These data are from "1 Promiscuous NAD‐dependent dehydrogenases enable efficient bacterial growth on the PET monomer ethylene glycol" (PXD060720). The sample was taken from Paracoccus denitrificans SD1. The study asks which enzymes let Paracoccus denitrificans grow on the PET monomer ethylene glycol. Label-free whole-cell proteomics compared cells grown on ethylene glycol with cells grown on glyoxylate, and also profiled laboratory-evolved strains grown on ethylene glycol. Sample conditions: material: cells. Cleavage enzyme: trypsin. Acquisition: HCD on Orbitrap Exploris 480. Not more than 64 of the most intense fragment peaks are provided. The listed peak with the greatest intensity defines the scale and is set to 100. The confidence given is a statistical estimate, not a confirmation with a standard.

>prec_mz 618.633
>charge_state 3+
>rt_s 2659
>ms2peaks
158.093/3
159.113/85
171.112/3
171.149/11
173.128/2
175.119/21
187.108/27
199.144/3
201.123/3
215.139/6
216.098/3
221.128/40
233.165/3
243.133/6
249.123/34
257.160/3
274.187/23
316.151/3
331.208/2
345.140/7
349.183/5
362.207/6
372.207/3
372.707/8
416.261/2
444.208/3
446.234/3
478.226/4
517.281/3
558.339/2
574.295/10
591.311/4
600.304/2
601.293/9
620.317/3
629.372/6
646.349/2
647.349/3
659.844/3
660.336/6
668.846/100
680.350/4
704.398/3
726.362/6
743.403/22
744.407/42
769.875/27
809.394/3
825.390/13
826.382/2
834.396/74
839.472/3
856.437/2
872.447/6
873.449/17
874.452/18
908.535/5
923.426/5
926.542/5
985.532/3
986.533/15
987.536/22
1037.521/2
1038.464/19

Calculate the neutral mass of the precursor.
1852.877 Da, obtained as 3 × (m/z − 1.00728).

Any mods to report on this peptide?
No reportable modification.

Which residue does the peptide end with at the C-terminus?
R = arginine.

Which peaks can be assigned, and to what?
175.119 -> y1 +R, 349.183 -> y3 +SS, 478.226 -> y4 +E, 591.311 -> y5 +I, 704.398 -> y6 +I, 620.317 -> y10++, 668.846 -> y11++ +P, 726.362 -> y12++ +D, 769.875 -> y13++ +S, 834.396 -> y14++ +E, 187.108 -> b2 +SV, 316.151 -> b3 +E, 158.093 -> y1-NH3, 659.844 -> y11-H2O++, 660.336 -> y11-NH3++, 825.390 -> y14-H2O++, 159.113 -> a2, 215.139 -> int IE-CO, 243.133 -> int IE

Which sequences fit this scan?
  SVESDPTYRDIIESSR (prob. 99%)
Probable co-eluting peptide: TFIEPTEQIR (2+, m/z 617.33): 249.123 -> b2, 362.207 -> b3, 416.261 -> y3, 646.349 -> y5, 743.403 -> y6, 872.447 -> y7, 985.532 -> y8